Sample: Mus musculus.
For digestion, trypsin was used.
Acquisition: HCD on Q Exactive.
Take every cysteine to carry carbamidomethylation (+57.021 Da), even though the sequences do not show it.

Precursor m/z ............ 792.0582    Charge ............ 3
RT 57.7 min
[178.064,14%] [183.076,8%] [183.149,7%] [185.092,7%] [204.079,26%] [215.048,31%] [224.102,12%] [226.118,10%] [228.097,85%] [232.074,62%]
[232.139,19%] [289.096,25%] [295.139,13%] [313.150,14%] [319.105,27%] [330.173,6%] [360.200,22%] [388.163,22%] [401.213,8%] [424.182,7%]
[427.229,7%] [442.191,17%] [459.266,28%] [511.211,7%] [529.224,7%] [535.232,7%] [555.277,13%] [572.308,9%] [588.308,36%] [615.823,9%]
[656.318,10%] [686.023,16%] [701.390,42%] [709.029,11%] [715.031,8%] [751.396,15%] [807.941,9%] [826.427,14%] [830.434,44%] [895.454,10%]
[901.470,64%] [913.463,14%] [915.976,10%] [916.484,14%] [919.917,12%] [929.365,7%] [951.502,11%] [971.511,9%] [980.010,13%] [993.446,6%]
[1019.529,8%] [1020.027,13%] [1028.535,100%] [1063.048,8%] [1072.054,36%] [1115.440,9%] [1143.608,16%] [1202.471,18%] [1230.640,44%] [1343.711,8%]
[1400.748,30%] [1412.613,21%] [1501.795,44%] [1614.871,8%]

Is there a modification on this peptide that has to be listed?
Yes, it has a diglycine remnant of ubiquitin on K14.

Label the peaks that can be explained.
232.139 (y_2); 360.200 (y_3); 459.266 (y_4); 588.308 (y_5); 701.390 (y_6); 830.434 (y_7); 901.470 (y_8); 1143.608 (y_9); 572.308 (y_9++); 1230.640 (y_10); 615.823 (y_10++); 1343.711 (y_11); 1400.748 (y_12); 1501.795 (y_13); 751.396 (y_13++); 1614.871 (y_14); 807.941 (y_14++); 915.976 (y_16++); 951.502 (y_17++); 980.010 (y_18++); 1028.535 (y_19++); 686.023 (y_19+++); 1072.054 (y_20++); 715.031 (y_20+++); 232.074 (b_2); 319.105 (b_3); 1019.529 (y_19-H2O++); 1020.027 (y_19-NH3++); 1063.048 (y_20-H2O++); 204.079 (a_2); 185.092 (int. SP); 226.118 (int. PGA); 313.150 (int. SPGA); 330.173 (int. SK(+114.04)); 401.213 (int. SK(+114.04)A); 442.191 (int. PGASE); 555.277 (int. PGASEI); 916.484 (y_16++ isotope)

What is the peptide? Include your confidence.
ACSPGASEITGLSK(+114.04)AELEVQGR (high, 99%)